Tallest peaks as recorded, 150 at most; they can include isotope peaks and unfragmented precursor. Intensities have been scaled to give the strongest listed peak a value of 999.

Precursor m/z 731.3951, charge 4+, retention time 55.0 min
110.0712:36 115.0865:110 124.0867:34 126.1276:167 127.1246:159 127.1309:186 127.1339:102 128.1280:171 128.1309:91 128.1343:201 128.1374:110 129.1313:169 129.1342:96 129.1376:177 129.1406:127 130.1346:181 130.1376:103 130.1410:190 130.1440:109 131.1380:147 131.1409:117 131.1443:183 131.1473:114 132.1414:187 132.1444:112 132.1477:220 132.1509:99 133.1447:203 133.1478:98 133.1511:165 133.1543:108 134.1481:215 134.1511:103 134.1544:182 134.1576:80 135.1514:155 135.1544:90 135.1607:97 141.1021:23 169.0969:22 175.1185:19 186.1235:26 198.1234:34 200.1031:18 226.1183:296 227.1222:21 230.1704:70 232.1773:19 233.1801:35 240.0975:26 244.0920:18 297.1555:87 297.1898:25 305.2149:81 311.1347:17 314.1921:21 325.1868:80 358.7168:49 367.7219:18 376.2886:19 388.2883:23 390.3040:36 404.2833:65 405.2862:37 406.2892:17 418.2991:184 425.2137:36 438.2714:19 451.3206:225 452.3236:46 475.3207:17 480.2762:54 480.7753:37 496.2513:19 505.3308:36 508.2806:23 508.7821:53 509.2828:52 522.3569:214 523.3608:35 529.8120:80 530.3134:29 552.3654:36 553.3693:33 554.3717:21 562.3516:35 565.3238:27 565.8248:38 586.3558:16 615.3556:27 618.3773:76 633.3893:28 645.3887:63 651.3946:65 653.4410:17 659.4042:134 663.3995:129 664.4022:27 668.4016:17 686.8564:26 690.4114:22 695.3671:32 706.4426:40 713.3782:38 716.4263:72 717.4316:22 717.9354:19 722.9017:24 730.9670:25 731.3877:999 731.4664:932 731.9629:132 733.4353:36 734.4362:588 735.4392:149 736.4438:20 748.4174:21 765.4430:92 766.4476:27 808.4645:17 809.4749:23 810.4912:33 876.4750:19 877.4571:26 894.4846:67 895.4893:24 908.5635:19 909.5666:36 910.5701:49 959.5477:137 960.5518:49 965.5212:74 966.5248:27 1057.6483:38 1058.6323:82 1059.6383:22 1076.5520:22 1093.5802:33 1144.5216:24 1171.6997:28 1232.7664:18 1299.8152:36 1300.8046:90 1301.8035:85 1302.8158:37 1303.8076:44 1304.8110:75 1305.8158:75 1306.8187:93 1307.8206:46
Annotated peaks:
ion	m/z
y1	451.3206
y2	522.3569
y3	651.3946
y4	765.4430
y5	894.4846
y6	965.5212
y7	1093.5802
y10^2+	695.3671
b1	418.2991
b2	475.3207
b3	562.3516
b4	663.3995
b5	734.4362
b7	959.5477
b9	1171.6997
y2-17	505.3308
y3-18	633.3893
y4-17	748.4174
y5-18	876.4750
y5-17	877.4571
y7-17	1076.5520
y10-17^2+	686.8564
b4-18	645.3887
b5-18	716.4263
a1	390.3040
a5	706.4426
int AP-28	141.1021
int AP	169.0969
int PQ-28	198.1234
int AQ	200.1031
int PQ	226.1183
int EN	244.0920
int APQ	297.1555
int PQV	325.1868
int PAQQ	425.2137
int PQVL	438.2714
int PAQQA	496.2513
cleaved tag	305.2149
reporter ion	126.1276
reporter ion	127.1246
reporter ion	127.1309
reporter ion	127.1339
reporter ion	128.1280
reporter ion	128.1309
reporter ion	128.1343
reporter ion	128.1374
reporter ion	129.1313
reporter ion	129.1342
reporter ion	129.1376
reporter ion	129.1406
reporter ion	130.1346
reporter ion	130.1376
reporter ion	130.1410
reporter ion	130.1440
reporter ion	131.1380
reporter ion	131.1409
reporter ion	131.1443
reporter ion	131.1473
reporter ion	132.1414
reporter ion	132.1444
reporter ion	132.1477
reporter ion	132.1509
reporter ion	133.1447
reporter ion	133.1478
reporter ion	133.1511
reporter ion	133.1543
reporter ion	134.1481
reporter ion	134.1511
reporter ion	134.1544
reporter ion	134.1576
reporter ion	135.1514
reporter ion	135.1544
reporter ion	135.1607
int PQ iso1	227.1222
y1 iso1	452.3236
y2 iso1	523.3608
b4 iso1	664.4022
b5-18 iso1	717.4316
b5 iso1	735.4392
b5 iso2	736.4438
y4 iso1	766.4476
y5 iso1	895.4893
b7 iso1	960.5518
y6 iso1	966.5248
First choice: [TMTpro]-LGSTAPQVLSTSSPAQQAENEAK[TMTpro], confident, 99%
Molecular formula: C112[13C]14H210N30[15N]4O44
Calculated monoisotopic mass: 2921.5591 Da
Intensity explained: 65%
Backbone bonds with an ion: 15 of 22
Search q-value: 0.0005
Neutral mass: 2921.551 Da
Residues whose order the peaks leave open: P6-Q7, V8-L9, S10-S13, P14-Q16

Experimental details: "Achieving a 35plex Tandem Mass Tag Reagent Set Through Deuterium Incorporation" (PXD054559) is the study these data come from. The biological material was derived from Homo sapiens. The sample: material: cells. Protease for the digest: trypsin. How were the ions fragmented? By HCD.